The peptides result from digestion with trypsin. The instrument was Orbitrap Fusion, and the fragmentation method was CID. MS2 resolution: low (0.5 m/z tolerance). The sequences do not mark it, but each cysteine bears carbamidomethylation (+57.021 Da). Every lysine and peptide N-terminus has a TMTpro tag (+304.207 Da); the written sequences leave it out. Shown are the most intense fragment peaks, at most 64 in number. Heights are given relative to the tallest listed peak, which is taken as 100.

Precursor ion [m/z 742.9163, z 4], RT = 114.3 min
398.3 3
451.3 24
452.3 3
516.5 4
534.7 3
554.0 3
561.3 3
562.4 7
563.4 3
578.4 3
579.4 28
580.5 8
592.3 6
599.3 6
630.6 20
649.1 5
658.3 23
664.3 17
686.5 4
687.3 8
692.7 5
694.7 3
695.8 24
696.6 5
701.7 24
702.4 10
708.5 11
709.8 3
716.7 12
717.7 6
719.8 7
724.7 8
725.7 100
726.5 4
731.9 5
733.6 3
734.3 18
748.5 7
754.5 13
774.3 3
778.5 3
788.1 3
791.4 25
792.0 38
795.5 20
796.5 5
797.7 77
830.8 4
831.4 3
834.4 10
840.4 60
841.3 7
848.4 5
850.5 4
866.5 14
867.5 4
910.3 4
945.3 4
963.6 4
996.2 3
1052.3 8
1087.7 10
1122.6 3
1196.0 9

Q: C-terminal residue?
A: Lysine, written K.

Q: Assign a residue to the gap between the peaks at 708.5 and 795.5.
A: Taking the difference yields 87.0, in agreement with serine (S), residue mass 87.0.

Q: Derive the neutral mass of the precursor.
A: The neutral mass is 2967.636 Da, from (m/z − 1.00728) × 4.

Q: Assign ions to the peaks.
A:
mz,ion
451.3,y1
579.4,y2
708.5,y3
795.5,y4
398.3,y4++
866.5,y5
599.3,b5++
630.6,b11+++
664.3,b12+++
1052.3,b13++
701.7,b13+++
1087.7,b14++
725.7,b14+++
754.5,b15+++
1196.0,b16++
797.7,b16+++
840.4,b17+++
562.4,y2-NH3
778.5,y4-NH3
452.3,y1 isotope
563.4,y2-NH3 isotope
580.5,y2 isotope
796.5,y4 isotope
867.5,y5 isotope

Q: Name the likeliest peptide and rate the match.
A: DKTDEVHLLNDTLASEQK (0.99)